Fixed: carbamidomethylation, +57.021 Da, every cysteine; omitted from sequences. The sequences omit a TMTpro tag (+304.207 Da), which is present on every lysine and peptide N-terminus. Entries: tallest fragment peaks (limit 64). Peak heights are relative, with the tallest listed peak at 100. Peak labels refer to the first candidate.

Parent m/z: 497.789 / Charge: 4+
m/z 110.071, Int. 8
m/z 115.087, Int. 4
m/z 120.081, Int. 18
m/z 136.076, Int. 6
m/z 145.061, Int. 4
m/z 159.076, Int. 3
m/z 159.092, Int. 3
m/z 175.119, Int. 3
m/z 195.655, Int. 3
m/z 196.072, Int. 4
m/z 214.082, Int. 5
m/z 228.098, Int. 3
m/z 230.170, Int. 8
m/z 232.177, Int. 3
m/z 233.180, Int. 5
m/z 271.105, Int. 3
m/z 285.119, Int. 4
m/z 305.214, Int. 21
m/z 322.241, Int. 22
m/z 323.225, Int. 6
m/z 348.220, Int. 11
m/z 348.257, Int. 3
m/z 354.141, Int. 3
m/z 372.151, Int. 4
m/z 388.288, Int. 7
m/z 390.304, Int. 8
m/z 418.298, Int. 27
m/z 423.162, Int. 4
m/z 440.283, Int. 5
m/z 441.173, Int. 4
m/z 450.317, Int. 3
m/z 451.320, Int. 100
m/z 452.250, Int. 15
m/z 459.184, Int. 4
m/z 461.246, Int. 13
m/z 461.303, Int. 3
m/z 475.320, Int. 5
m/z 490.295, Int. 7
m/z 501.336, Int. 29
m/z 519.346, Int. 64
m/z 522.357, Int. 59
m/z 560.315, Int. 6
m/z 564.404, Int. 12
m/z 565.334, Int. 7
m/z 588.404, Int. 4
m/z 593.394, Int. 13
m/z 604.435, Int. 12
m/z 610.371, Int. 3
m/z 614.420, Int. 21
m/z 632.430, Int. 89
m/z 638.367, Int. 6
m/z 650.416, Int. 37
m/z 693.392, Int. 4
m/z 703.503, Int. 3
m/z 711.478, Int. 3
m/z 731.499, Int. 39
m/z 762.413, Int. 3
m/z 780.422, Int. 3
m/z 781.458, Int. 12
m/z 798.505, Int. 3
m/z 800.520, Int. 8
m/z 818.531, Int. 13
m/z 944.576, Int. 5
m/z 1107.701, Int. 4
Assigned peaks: y1 (451.320), y2 (522.357), y3 (593.394), y4 (650.416), y5 (781.458), b1 (418.298), b2 (519.346), b3 (632.430), b4 (731.499), b5 (818.531), b2-18 (501.336), b3-18 (614.420), b5-18 (800.520), b7-18 (944.576), a1 (390.304), a3 (604.435), a4 (703.503), SG internal (145.061), GT internal (159.076), whole tag (305.214)
What it could be:
  ITLVSSGSGTMGAAK (0.99)
Modifications: only the fixed ones; Molecular formula: C73[13C]14H152N18[15N]4O27S; Calculated mass: 1987.1269 Da; Intensity explained: 69%

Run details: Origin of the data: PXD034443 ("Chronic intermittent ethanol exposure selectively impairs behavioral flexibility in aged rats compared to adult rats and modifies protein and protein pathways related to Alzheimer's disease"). Species: Rattus norvegicus. Sample conditions: material: hippocampus; time: aged (70 weeks old at start); tmt mix: ethanol gavage and water gavage rats; fraction: 5. Proteolysis was carried out with trypsin. The experiment used Q Exactive HF as its mass spectrometer.